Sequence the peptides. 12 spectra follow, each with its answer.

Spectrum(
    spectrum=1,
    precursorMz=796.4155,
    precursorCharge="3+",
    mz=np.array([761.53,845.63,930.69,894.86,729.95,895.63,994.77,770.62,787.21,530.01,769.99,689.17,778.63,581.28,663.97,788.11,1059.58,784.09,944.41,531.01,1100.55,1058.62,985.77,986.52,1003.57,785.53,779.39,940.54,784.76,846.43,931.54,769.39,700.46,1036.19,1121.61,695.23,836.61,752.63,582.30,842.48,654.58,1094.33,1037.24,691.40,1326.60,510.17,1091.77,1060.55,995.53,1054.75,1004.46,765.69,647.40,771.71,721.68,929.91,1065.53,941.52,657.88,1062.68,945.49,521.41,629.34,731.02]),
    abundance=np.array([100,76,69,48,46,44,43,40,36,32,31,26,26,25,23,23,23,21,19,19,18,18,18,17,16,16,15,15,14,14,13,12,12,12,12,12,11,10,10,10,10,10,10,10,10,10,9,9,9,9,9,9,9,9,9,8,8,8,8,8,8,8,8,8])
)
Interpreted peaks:
940.54,y10
695.23,y14(2+)
752.63,y15(2+)
845.63,y17(2+)
894.86,y18(2+)
930.69,y19(2+)
994.77,y20(2+)
1058.62,y21(2+)
1094.33,y22(2+)
729.95,y22(3+)
510.17,b5-18
581.28,b6-18
582.30,b6-18 iso1
941.52,y10 iso1
Rank 1: EAAQQAVDADVHVLGVSTLAAGHK
Reliability: probable
Other candidates: none in contention
PTMs: none; Chemical formula: C102H167N31O35; Intensity explained: 32%; Measured neutral mass: 2386.225 Da; Residues whose order the peaks leave open: E1-A2, D8-A9, V11-L14, G15-K24

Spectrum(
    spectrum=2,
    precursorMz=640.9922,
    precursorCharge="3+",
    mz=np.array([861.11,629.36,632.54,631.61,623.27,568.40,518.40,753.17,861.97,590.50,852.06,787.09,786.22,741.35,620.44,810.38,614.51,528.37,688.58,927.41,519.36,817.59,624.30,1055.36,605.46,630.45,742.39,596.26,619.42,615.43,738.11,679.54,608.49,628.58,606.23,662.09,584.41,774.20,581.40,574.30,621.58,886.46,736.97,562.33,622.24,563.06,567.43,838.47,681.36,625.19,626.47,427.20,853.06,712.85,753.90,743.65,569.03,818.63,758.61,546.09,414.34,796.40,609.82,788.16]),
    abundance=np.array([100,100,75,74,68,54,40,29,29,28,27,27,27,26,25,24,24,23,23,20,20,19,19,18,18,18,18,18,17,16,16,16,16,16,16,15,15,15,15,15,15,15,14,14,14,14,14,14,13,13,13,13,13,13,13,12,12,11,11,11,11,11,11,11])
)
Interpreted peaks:
518.40,y9(2+)
631.61,y11(2+)
688.58,y12(2+)
753.17,y13(2+)
861.11,y15(2+)
886.46,b8
738.11,b13(2+)
Rank 1: VTSEEIKVPFENTASNR
Reliability: confident
Other candidates: none in contention
PTMs: none; Chemical formula: C82H133N23O30; Intensity explained: 20%; Measured neutral mass: 1919.955 Da; Residues whose order the peaks leave open: V1-T2, S3-E4, K7-V8, P9-T13, A14-R17

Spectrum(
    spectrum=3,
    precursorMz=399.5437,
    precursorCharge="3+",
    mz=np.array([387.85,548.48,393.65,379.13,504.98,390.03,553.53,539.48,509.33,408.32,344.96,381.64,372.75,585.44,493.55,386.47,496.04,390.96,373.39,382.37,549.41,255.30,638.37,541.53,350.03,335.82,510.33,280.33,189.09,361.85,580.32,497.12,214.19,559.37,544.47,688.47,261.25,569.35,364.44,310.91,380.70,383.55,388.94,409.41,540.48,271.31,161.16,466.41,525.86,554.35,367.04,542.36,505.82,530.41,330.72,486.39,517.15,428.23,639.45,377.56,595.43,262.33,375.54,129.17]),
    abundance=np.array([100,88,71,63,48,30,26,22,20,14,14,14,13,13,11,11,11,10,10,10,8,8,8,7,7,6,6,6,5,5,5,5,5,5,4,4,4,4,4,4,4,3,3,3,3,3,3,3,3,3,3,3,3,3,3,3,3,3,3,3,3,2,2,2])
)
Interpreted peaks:
261.25,y2
408.32,y3
509.33,y4
638.37,y5
504.98,y8(2+)
548.48,y9(2+)
189.09,b2
559.37,b5
688.47,b6
344.96,b6(2+)
496.04,y8-18(2+)
539.48,y9-18(2+)
386.47,b7-18(2+)
161.16,a2
393.65,precursor-18(3+)
409.41,y3 iso1
510.33,y4 iso1
639.45,y5 iso1
Rank 1: TSKLEETFNK
Reliability: confident
Other candidates: none in contention
PTMs: none; Chemical formula: C52H85N13O19; Intensity explained: 44%; Measured neutral mass: 1195.609 Da; Residues whose order the peaks leave open: K3-E5, N9-K10

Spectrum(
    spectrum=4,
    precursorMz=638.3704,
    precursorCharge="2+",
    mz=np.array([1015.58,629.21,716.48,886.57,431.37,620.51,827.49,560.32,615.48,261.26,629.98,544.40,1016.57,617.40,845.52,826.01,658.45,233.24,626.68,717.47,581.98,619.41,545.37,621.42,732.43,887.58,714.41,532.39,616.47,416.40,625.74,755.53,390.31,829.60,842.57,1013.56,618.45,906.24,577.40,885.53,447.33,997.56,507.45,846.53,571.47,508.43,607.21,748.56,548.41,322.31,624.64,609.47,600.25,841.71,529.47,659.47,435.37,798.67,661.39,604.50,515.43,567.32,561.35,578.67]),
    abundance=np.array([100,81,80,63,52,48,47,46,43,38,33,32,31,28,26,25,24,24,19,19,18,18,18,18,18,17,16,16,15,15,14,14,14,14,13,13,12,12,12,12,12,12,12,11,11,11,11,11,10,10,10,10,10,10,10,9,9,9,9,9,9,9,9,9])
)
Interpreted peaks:
431.37,y4
544.40,y5
615.48,y6
716.48,y7
829.60,y8
886.57,y9
1015.58,y10
581.98,y11(2+)
390.31,b3
447.33,b4
560.32,b5
661.39,b6
732.43,b7
845.52,b8
714.41,b7-18
827.49,b8-18
233.24,a2
532.39,a5
261.26,y2 or b2
997.56,b10-18 or y10-18
629.21,precursor-18(2+)
561.35,b5 iso1
616.47,y6 iso1
717.47,y7 iso1
846.53,b8 iso1
887.58,y9 iso1
1016.57,y10 iso1
Rank 1: IFEGLTALGLNK
Reliability: confident
Other candidates: none in contention
PTMs: none; Chemical formula: C59H98N14O17; Intensity explained: 62%; Protein match: Uncharacterized protein (A0A8W8L9B1); Protein's organism: Magallana gigas; Measured neutral mass: 1274.726 Da; Residues whose order the peaks leave open: G9-K12

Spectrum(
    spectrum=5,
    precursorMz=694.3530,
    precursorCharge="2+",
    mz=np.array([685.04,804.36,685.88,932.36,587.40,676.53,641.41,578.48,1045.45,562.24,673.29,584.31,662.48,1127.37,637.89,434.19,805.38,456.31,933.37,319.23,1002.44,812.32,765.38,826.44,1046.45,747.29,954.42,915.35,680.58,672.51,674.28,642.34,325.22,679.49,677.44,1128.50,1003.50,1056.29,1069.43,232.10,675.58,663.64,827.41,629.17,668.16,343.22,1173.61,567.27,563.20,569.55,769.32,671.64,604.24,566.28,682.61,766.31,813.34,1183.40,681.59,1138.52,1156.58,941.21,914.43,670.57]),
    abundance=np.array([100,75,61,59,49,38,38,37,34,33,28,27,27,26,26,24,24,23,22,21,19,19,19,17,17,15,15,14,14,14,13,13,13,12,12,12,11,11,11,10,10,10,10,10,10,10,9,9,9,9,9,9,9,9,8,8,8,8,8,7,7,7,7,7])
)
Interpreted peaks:
584.31,y5
914.43,y8
1045.45,y9
343.22,b3
676.53,b6
804.36,b7
941.21,b8
566.28,y5-18
567.27,y5-17
325.22,b3-18
456.31,b4-18
1156.58,a10
685.04,precursor-18(2+)
677.44,b6 iso1
805.38,b7 iso1
1046.45,y9 iso1
Rank 1: KLTMSDKHENGK
Reliability: probable
Other candidates: none in contention
PTMs: none; Chemical formula: C57H98N18O20S; Intensity explained: 33%; Measured neutral mass: 1386.691 Da; Residues whose order the peaks leave open: K1-T3, S5-D6, E9-K12

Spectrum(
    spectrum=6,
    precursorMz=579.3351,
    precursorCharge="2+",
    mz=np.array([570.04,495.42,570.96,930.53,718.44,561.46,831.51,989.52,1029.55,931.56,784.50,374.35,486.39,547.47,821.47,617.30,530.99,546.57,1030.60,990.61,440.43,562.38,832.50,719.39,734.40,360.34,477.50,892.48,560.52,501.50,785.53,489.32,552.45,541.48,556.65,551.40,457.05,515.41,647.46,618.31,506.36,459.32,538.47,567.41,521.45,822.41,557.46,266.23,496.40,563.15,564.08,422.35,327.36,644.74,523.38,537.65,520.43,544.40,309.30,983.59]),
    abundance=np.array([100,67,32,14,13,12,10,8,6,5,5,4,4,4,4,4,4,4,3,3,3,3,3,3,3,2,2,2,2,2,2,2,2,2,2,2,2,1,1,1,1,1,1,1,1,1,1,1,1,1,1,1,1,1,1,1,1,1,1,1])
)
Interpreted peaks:
374.35,y3
617.30,y5
718.44,y6
831.51,y7
930.53,y8
1029.55,y9
440.43,b4
784.50,b7
570.04,precursor-18(2+)
618.31,y5 iso1
719.39,y6 iso1
785.53,b7 iso1
832.50,y7 iso1
931.56,y8 iso1
1030.60,y9 iso1
Rank 1: KVVLTQDAQR
Reliability: confident
Other candidates: none in contention
PTMs: none; Chemical formula: C49H88N16O16; Intensity explained: 47%; Protein match: Ras-related protein Rab-35 (A0A8W8KBX5); Protein's organism: Magallana gigas; Measured neutral mass: 1156.656 Da; Residues whose order the peaks leave open: Q6-D7, A8-R10

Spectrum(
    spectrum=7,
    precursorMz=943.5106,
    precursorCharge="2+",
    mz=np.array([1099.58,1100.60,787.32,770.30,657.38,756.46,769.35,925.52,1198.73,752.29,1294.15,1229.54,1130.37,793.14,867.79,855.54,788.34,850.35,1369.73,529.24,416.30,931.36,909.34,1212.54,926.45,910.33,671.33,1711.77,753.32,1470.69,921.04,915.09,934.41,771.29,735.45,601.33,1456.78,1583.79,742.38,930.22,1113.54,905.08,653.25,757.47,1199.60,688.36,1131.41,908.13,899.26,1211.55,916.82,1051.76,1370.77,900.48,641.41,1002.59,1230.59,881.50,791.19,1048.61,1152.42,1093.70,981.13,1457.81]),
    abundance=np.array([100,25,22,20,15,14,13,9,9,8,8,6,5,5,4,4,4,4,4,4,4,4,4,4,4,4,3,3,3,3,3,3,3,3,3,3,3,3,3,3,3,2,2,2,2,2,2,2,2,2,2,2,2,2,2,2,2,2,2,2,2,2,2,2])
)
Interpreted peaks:
416.30,y3
529.24,y4
787.32,y6
1099.58,b9
1470.69,b12
1583.79,b13
1711.77,b14
641.41,y5-17
769.35,y6-18
1456.78,y12-17
657.38,b5-18
770.30,b6-18
1100.60,b9 iso1
1457.81,y12-17 iso1
Rank 1: QQRM[+15.9949]DLLVVEEILQR
Reliability: confident
Other candidates: none in contention
PTMs: oxidation on M4; Chemical formula: C80H140N24O26S; Intensity explained: 55%; Measured neutral mass: 1885.007 Da; Residues whose order the peaks leave open: Q1-V9

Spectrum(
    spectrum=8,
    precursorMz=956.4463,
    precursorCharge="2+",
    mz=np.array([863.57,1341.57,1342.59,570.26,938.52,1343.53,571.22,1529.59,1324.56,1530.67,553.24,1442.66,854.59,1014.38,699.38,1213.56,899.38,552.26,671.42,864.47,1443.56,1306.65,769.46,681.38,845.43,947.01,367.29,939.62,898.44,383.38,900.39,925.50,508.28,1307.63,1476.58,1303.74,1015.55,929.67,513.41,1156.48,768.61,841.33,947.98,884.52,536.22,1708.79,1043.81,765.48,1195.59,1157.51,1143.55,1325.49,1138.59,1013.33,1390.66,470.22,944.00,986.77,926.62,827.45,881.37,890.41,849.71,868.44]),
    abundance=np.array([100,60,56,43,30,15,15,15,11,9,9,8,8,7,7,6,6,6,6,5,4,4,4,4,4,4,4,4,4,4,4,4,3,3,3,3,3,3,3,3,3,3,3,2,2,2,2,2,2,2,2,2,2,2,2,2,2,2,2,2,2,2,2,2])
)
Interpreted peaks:
570.26,y6
699.38,y7
899.38,y9
1014.38,y10
1143.55,y11
1341.57,y13
671.42,y13(2+)
1442.66,y14
1529.59,y15
765.48,y15(2+)
863.57,y17(2+)
470.22,b5
571.22,b6
769.46,b8
898.44,b9
1013.33,b10
1213.56,b12
552.26,y6-18
681.38,y7-18
1195.59,b12-18
553.24,b6-18 or y6-17
1324.56,b13-18 or y13-17
900.39,y9 iso1
1015.55,y10 iso1
1443.56,y14 iso1
1530.67,y15 iso1
Rank 1: GEPVSTPTEDSLEPGPDGK
Reliability: confident
Other candidates: none in contention
PTMs: none; Chemical formula: C80H126N20O34; Intensity explained: 63%; Measured neutral mass: 1910.878 Da; Residues whose order the peaks leave open: G1-E2, P3-V4, P7-T8, S11-L12, P14-K19

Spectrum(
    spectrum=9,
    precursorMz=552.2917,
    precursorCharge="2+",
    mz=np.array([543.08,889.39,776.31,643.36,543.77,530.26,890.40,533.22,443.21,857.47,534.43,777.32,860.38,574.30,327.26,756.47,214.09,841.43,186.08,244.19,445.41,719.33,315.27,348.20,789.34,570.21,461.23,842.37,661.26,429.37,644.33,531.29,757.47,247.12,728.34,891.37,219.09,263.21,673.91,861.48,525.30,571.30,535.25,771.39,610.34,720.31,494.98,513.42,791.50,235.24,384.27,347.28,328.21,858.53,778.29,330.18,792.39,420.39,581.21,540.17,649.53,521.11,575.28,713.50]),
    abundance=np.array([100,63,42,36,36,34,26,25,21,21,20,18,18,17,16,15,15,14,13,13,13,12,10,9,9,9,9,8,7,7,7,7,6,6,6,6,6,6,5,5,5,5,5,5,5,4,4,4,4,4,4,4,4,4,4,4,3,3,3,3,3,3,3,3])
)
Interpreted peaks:
244.19,y2
315.27,y3
530.26,y5
643.36,y6
756.47,y7
857.47,y8
247.12,b2
348.20,b3
461.23,b4
574.30,b5
661.26,b6
789.34,b7
860.38,b8
330.18,b3-18
771.39,b7-18
219.09,a2
443.21,y4 or b4-18
543.08,precursor-18(2+)
531.29,y5 iso1
575.28,b5 iso1
644.33,y6 iso1
757.47,y7 iso1
858.53,y8 iso1
861.48,b8 iso1
Rank 1: DMTLLSQAPK
Reliability: confident
Other candidates: none in contention
PTMs: none; Chemical formula: C47H82N12O16S; Intensity explained: 46%; Measured neutral mass: 1102.569 Da; Residues whose order the peaks leave open: D1-M2, P9-K10

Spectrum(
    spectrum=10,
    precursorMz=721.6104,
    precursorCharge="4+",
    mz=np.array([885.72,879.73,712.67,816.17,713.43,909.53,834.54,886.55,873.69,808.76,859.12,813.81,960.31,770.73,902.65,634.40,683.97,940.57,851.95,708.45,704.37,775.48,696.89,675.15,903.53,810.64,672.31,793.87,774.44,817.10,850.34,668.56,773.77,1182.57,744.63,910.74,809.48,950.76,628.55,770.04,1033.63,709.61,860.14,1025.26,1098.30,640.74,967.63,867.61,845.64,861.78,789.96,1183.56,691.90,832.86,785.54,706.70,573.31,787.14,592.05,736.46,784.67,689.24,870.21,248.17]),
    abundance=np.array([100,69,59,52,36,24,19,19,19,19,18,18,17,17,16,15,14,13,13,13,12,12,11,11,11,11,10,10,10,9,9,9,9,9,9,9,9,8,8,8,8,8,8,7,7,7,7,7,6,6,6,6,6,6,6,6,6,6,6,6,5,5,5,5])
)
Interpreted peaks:
248.17,y2
634.40,y6
834.54,y8
736.46,y14(2+)
808.76,y16(2+)
859.12,y17(2+)
909.53,y18(2+)
1033.63,y20(2+)
1098.30,y21(2+)
784.67,y23(3+)
851.95,y25(3+)
885.72,y26(3+)
689.24,b7
706.70,b14(2+)
775.48,b15(2+)
940.57,b18(2+)
879.73,b26(3+)
704.37,y7-17
672.31,b7-17
960.31,y19(2+) or b19-18(2+)
Rank 1: TKTDSGVEFTTTGSHSDKGIISGSLETK
Reliability: confident
Other candidates: none in contention
PTMs: none; Chemical formula: C121H199N33O48; Intensity explained: 42%; Measured neutral mass: 2882.412 Da; Residues whose order the peaks leave open: T1-K2, D4-S5, G6-V7, F9-T10, G13-S14, S16-K18, G19-I20, I21-S22, G23-E26, T27-K28

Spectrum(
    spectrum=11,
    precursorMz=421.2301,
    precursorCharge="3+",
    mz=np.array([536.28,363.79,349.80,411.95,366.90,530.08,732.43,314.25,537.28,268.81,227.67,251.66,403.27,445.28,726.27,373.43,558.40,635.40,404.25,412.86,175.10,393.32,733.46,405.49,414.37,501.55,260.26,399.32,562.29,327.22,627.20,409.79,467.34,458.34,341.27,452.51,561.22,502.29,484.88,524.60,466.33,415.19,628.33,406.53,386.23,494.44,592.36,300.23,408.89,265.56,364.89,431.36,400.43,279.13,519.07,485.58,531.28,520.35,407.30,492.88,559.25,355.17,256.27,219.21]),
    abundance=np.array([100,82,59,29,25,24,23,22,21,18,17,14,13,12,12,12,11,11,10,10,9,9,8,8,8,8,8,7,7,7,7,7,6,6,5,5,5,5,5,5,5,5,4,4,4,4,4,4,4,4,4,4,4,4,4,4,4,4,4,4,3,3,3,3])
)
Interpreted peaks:
536.28,y4
268.81,y4(2+)
635.40,y5
732.43,y6
366.90,y6(2+)
530.08,b4
627.20,b5
314.25,b5(2+)
726.27,b6
363.79,b6(2+)
445.28,b7(2+)
558.40,b9(2+)
537.28,y4 iso1
733.46,y6 iso1
Rank 1: FHNMPVYLLK
Reliability: confident
Other candidates: none in contention
PTMs: none; Chemical formula: C61H92N14O13S; Intensity explained: 50%; Measured neutral mass: 1260.668 Da; Residues whose order the peaks leave open: F1-M4

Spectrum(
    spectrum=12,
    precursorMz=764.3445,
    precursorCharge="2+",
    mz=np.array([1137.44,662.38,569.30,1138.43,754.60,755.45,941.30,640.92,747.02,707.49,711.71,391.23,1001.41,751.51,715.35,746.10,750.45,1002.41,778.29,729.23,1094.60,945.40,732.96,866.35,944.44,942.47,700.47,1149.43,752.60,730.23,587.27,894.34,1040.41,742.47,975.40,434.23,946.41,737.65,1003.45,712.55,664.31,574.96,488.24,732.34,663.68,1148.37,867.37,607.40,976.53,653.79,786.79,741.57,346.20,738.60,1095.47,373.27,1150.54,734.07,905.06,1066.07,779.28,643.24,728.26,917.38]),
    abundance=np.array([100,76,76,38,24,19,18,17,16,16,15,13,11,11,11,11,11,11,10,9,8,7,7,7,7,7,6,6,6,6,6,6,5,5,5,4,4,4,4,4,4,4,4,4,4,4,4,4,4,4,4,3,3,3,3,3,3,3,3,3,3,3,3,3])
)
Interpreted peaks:
434.23,y4
664.31,y6
778.29,y7
941.30,y8
1040.41,y9
1137.44,y10
662.38,y11(2+)
391.23,b3
488.24,b4
587.27,b5
750.45,b6
1094.60,b9
373.27,b3-18
732.34,b6-18
569.30,b5-18 or y10(2+)
779.28,y7 iso1
942.47,y8 iso1
1095.47,b9 iso1
1138.43,y10 iso1
Rank 1: GFWPVYNDDTGTR
Reliability: confident
Other candidates: none in contention
PTMs: none; Chemical formula: C69H94N18O22; Intensity explained: 55%; Measured neutral mass: 1526.674 Da; Residues whose order the peaks leave open: G1-F2, T10-R13

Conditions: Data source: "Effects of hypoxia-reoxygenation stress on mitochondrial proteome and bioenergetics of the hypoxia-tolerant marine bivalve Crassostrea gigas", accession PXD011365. Organism of origin: Magallana gigas. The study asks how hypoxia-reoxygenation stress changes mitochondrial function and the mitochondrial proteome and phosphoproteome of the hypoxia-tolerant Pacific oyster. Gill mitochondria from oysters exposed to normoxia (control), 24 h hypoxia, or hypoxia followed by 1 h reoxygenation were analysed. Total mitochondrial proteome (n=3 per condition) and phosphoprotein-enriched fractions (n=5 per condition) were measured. Peptides were generated by digestion with trypsin. Fragment masses are of low resolution, good to about 0.5 m/z.